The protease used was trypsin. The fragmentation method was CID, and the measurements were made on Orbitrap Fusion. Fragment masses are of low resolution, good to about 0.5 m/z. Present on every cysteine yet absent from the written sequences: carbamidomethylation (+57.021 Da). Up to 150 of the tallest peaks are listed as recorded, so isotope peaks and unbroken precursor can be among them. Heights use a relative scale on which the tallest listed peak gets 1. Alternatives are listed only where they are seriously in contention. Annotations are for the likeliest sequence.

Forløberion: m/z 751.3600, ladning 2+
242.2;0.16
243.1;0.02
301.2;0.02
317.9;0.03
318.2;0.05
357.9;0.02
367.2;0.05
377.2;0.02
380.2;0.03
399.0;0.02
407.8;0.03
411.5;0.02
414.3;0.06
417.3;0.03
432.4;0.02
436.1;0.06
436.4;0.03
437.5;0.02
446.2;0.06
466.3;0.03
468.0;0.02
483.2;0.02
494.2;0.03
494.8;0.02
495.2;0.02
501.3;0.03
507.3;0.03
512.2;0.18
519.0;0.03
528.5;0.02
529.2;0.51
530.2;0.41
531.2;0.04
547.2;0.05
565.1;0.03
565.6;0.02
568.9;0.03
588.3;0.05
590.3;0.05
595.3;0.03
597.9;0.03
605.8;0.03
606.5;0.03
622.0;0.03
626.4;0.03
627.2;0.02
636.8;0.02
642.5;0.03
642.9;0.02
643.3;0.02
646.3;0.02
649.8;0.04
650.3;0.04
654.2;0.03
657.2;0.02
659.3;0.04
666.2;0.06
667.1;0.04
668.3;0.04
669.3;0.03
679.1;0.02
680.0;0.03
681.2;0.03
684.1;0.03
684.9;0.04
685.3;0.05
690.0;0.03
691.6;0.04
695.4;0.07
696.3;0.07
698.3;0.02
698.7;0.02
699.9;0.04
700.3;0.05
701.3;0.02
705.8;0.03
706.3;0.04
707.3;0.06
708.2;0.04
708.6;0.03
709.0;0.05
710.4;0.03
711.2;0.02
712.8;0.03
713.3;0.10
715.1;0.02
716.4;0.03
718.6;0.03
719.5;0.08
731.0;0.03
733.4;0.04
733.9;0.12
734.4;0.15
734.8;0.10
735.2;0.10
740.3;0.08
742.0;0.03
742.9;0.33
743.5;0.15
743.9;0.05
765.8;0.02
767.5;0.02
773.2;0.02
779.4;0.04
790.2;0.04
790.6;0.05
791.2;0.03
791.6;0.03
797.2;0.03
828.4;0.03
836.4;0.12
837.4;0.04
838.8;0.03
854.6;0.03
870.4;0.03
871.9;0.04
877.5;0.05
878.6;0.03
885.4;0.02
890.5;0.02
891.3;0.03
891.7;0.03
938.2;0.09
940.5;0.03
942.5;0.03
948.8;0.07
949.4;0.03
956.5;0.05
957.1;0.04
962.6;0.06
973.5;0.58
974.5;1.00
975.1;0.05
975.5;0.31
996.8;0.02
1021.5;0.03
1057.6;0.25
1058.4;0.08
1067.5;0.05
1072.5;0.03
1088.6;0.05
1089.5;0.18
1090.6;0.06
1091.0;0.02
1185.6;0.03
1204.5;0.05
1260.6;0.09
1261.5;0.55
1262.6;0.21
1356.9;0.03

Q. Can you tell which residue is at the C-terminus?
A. That is lysine (K).

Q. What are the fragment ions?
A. b2 = 242.2, b4 = 414.3, a5 = 501.3, b5-NH3 = 512.2, b5 = 529.2, b6 = 626.4, b7-NH3 = 706.3, y7 = 779.4, b8 = 836.4, b8 isotope = 837.4, y9 = 973.5, y10 = 1088.6, y11-H2O = 1185.6, y12 = 1260.6

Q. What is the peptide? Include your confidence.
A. LQGDDPPLTESMAK (confidence 0.99)

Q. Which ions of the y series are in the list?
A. y7, y9, y10 and y12.

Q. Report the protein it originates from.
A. CSC1/OSCA1-like cytosolic domain-containing protein (AB1Y20_003028, A0AB34JCF5), residues 350 to 363.